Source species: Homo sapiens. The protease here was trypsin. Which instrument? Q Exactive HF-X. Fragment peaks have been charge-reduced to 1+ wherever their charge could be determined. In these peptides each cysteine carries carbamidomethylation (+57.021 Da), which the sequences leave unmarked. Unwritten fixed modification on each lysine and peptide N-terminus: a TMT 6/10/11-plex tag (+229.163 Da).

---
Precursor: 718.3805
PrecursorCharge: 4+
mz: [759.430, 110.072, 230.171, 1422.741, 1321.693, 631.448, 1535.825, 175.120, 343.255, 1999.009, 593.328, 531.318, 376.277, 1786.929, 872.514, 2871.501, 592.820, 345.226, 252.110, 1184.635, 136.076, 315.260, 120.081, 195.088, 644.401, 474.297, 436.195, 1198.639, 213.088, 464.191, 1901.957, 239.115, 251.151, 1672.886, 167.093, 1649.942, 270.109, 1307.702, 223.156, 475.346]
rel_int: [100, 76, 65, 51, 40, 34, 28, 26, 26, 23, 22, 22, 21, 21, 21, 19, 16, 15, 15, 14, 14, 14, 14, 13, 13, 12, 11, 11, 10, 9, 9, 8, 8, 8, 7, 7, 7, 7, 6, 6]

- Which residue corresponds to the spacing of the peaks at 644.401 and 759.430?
  The separation is 115.029, consistent with aspartate (D) at residue mass 115.027.

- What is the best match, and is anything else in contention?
  IMGLDLPDGGHLTHGYMSDVKR
Chance of being right: 0.99

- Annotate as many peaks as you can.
  y1 = 175.120, y3 = 631.448, y8 = 1184.635, y8 2+ = 592.820, y9 = 1321.693, y10 = 1422.741, y11 = 1535.825, y12 = 1672.886, y14 = 1786.929, y15 = 1901.957, y16 = 1999.009, b1 = 343.255, b2 = 474.297, b3 = 531.318, b4 = 644.401, b5 = 759.430, b6 = 872.514, b10 = 1198.639, a1 = 315.260, GH-CO internal = 167.093, GH internal = 195.088, PD internal = 213.088, HL-CO internal = 223.156, TH internal = 239.115, HL internal = 251.151, GGH internal = 252.110, PDG internal = 270.109, PDGGH internal = 464.191, immonium H = 110.072, immonium Y = 136.076, intact tag = 230.171, y8 2+ isotope = 593.328

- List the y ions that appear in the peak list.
  y1, y3, y8, y9, y10, y11, y12, y14, y15 and y16.

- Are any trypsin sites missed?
  1, after K21.

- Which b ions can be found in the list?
  b1, b2, b3, b4, b5, b6 and b10.

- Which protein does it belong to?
  Serine hydroxymethyltransferase, mitochondrial (SHMT2, P34897), residues 161 to 182.